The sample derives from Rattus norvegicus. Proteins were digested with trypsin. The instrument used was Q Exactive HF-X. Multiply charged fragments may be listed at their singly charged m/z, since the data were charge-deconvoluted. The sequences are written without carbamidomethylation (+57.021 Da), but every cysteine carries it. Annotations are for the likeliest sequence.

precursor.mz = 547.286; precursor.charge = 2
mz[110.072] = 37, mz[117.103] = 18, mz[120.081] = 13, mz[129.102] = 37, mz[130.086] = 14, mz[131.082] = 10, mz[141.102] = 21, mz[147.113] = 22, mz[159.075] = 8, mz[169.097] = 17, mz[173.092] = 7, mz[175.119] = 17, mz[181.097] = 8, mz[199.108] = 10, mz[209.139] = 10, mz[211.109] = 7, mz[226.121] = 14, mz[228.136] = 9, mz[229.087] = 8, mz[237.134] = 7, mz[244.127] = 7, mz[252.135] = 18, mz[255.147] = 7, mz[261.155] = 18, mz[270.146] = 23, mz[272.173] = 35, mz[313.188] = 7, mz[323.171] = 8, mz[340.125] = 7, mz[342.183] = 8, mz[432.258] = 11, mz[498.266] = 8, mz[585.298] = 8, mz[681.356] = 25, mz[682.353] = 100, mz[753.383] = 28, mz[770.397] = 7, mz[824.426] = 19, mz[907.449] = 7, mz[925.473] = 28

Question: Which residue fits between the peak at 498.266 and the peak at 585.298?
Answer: The separation is 87.032, consistent with serine (S) at residue mass 87.032.

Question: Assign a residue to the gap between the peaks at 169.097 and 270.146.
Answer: The match is threonine (T): gap 101.049, residue mass 101.048.

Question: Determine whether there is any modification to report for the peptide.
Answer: No, none.

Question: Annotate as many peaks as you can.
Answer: 175.119 (y1); 272.173 (y2); 498.266 (y4); 585.298 (y5); 682.353 (y6); 753.383 (y7); 824.426 (y8); 925.473 (y9); 169.097 (b2); 270.146 (b3); 255.147 (y2-NH3); 252.135 (b3-H2O); 323.171 (b4-H2O); 141.102 (a2); 173.092 (int. TA); 181.097 (int. PT-H2O); 199.108 (int. PT)

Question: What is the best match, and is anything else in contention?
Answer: {"APTAAPSPEPR": "99%"}

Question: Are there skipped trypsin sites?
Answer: Missed sites: 0.

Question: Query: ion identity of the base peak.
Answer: The annotation at m/z 682.353 is y6, which stands for the last 6 residues (PSPEPR), charge 1+.

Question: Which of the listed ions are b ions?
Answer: b2 and b3.

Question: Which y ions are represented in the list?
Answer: y1, y2, y4, y5, y6, y7, y8 and y9.